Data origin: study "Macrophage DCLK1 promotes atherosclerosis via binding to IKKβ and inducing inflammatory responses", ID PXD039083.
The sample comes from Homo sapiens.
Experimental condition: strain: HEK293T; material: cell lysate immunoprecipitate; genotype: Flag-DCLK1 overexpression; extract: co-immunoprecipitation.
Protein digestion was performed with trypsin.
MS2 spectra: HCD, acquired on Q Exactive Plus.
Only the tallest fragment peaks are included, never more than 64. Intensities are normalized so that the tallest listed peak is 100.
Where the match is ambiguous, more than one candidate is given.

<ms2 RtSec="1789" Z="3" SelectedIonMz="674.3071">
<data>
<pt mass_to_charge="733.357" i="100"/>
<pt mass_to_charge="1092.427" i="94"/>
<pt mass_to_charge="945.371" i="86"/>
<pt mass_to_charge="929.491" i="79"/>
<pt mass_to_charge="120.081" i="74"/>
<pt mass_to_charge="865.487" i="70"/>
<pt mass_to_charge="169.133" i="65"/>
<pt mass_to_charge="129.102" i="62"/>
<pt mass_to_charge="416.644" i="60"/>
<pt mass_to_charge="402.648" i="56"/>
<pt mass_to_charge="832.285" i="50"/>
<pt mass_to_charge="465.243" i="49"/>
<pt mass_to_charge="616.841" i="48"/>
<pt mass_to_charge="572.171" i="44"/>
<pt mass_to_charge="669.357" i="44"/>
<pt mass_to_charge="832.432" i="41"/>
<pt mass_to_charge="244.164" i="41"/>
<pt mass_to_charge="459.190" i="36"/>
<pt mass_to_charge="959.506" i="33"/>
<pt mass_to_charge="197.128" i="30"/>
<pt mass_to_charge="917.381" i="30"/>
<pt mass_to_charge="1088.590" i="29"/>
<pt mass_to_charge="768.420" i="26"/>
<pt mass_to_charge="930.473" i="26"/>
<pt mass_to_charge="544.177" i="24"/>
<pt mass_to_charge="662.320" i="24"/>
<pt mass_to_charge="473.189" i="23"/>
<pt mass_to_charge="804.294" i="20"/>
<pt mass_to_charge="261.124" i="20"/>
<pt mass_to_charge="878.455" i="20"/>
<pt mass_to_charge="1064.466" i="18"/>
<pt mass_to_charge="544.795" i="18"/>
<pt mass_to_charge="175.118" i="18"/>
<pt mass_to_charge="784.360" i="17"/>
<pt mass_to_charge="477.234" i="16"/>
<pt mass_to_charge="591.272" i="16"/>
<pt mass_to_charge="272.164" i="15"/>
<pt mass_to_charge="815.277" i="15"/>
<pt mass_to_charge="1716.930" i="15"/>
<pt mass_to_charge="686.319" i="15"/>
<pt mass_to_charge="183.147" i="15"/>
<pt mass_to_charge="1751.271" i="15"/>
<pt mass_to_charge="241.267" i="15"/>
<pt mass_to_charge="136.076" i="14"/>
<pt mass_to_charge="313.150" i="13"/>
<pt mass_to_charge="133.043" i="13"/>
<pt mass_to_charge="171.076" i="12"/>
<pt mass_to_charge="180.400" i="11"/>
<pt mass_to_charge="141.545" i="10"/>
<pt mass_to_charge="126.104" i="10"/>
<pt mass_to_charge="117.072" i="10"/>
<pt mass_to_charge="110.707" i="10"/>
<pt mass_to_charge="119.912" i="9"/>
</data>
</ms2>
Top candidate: C[Carbamidomethyl]C[Carbamidomethyl]NHPYLFPVAAMESPK (0.75) / C[Carbamidomethyl]C[Carbamidomethyl]NHPYLFPVAAM[Oxidation]EAPK (0.15)
Another sequence also explains some of the peaks.
Explained peaks, taking the likeliest candidate:
120.081,imm F
129.102,y1-H2O
133.043,a1
136.076,imm Y
169.133,int PV-CO
197.128,int PV
244.164,y2
261.124,int PY
416.644,b6++
465.243,y9++
473.189,b7++
544.177,a4
572.171,b4
591.272,y5
662.320,y6
733.357,y7
804.294,a6
832.285,b6
832.432,y8
917.381,a7
929.491,y9
945.371,b7
1092.427,b8